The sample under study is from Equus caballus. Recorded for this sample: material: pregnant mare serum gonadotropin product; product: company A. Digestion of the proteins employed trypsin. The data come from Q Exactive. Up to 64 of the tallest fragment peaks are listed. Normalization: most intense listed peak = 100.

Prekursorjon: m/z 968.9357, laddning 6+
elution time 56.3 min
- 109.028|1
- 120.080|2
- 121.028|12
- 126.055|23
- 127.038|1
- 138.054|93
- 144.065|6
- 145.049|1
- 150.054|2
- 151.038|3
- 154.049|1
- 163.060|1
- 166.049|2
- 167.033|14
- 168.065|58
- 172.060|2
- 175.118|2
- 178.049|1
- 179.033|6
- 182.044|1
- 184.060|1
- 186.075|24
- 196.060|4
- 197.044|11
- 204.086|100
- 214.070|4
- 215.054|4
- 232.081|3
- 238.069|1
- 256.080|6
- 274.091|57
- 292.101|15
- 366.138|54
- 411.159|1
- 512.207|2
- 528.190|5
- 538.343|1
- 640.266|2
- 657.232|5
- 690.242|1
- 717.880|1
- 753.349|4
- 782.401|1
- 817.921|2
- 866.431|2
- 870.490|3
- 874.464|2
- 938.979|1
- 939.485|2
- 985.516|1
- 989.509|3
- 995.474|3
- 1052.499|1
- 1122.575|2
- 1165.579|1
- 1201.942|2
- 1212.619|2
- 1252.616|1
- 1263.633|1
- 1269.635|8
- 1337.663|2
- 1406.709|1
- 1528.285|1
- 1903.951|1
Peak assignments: y1 +R (175.118), y4 +HLL (538.343), y7 +GFQ (870.490), y8 +D (985.516), y9 +H (1122.575), y12++ +AQI (717.880), y13++ +E (782.401), y14++ +A (817.921), y15++ +L (874.464), y16++ +E (938.979), y17++ +T (989.509), b4 (411.159), b5 +T (512.207), b6 +Q (640.266), b7 +I (753.349), b8 +L (866.431), b9 +E (995.474), b10 +G (1052.499), b11 +L (1165.579), b12 +S (1252.616), ox HexNAc fragment (138.054), ox HexNAc fragment (144.065), ox HexNAc-2H2O (168.065), ox HexNAc-H2O (186.075), ox HexNAc (204.086), ox NeuAc-H2O (274.091), ox NeuAc (292.101), ox HexHexNAc (366.138), ox Hex2HexNAc (528.190), ox HexHexNAcNeuAc (657.232), Y0+++ (1201.942), Y1+++ (1269.635), Y1++ (1903.951), immonium F (120.080), y16++ M+1 (939.485)
Best hit: GDTHTQILEGLSFN(+2204.77)LTELAEAQIHDGFQHLLR
Posterior probability: 90%
PTMs: an N-glycan of composition HexNAc4Hex5NeuAc2 on N14
Precursor mass error: -2.4 ppm
Share of listed intensity explained: 80%
Backbone bonds with an ion: 20 of 31
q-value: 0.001
Residues the ladder does not order: G1-H4, F13-L15, A21-I23, G26-Q28, H29-L31